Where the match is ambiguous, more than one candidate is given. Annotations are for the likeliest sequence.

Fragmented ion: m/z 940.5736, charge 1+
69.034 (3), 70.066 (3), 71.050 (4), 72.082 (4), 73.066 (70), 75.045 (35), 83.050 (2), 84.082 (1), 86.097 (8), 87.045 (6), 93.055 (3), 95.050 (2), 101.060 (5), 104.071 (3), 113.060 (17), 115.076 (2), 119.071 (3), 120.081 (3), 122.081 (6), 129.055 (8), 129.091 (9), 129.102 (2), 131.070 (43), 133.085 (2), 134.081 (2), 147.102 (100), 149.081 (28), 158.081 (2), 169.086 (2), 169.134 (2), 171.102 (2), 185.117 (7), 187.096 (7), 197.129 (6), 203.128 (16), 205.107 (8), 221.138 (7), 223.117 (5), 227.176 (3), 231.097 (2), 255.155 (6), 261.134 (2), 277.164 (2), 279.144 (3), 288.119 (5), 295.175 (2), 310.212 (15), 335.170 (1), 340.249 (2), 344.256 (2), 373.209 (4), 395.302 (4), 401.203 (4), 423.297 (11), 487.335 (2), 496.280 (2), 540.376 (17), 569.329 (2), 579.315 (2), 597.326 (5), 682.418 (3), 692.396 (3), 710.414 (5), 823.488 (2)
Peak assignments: y3 at 344.26 | y5 at 540.38 | b2 at 231.10 | b3 at 288.12 | b4 at 401.20 | b6 at 597.33 | b7 at 710.41 | b8 at 823.49 | b6-H2O at 579.32 | b7-H2O at 692.40 | a4 at 373.21 | a6 at 569.33 | a7 at 682.42 | imm. P at 70.07 | imm. V at 72.08 | imm. L/I at 86.10
First choice: TEGIPVLIV, very likely, 90%
Mods: none; Precursor mass error: +2.4 ppm; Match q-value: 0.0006; Species: Homo sapiens

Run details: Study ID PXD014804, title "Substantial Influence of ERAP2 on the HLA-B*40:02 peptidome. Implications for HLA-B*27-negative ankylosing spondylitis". The sample was sourced from Homo sapiens. Experimental condition: strain: HMy2.C1R transfected with HLA-B*40:02; material: B lymphoblastoid cells; extract: HLA class I-bound peptides (W6/32 immunoaffinity, acid elution). Enzyme: none (no digestion step). MS/MS on Q Exactive, fragmentation by HCD.